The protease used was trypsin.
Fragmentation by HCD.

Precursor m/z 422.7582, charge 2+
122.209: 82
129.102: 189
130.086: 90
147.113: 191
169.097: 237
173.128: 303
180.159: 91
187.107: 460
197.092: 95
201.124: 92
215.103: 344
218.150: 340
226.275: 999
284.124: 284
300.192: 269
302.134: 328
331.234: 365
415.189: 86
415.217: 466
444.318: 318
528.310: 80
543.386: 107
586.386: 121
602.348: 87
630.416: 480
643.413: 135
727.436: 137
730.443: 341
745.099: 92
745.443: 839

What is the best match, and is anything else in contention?
  VDSVIIAK - 90%

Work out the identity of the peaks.
745.443,y7
630.416,y6
415.217,internal DSVI
187.107,a2
331.234,y3
215.103,b2
218.150,y2
302.134,b3
444.318,y4
284.124,b3-H2O
300.192,internal SVI
147.113,y1
129.102,y1-H2O
727.436,y7-H2O
543.386,y5
197.092,b2-H2O
201.124,y2-NH3
130.086,y1-NH3

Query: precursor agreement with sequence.
Theory gives m/z 422.7606; the error is then -5.6 ppm.